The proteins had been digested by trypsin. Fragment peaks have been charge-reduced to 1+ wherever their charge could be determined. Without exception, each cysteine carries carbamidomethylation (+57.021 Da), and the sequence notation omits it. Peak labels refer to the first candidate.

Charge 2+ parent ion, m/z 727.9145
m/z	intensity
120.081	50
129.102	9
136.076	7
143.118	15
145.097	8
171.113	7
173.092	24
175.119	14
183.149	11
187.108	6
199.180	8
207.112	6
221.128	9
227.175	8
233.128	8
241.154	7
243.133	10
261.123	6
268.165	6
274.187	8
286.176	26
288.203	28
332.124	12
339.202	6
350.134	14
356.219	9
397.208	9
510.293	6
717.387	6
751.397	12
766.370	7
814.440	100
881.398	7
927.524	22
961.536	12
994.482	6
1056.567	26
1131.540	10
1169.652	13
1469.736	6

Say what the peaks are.
175.119 -> y1 +R | 274.187 -> y2 +V | 717.387 -> y7 | 814.440 -> y8 +P | 927.524 -> y9 +L | 1056.567 -> y10 +E | 1169.652 -> y11 +L | 173.092 -> b2 +TA | 286.176 -> b3 +L | 268.165 -> b3-H2O | 510.293 -> b5-H2O | 145.097 -> a2 | 143.118 -> int(GL-CO) | 171.113 -> int(GL) | 199.180 -> int(LL-CO) | 227.175 -> int(LL) | 243.133 -> int(LE) | 356.219 -> int(LLE) | 397.208 -> int(ELPG)

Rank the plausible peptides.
{"TALLELPGLGSEVR": "99%"}

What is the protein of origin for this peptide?
Vacuolar protein sorting-associated protein 53 homolog (LOC118279622, A0A9R0E5E0, Spodoptera frugiperda), residues 712 to 725.

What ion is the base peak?
m/z 814.440 is due to y8, that is, the last 8 residues (PGLGSEVR), charge 1+.

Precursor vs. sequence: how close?
The theoretical value, m/z 727.9143, yields a relative error of +0.3 ppm.

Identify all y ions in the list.
y1, y2, y7, y8, y9, y10 and y11.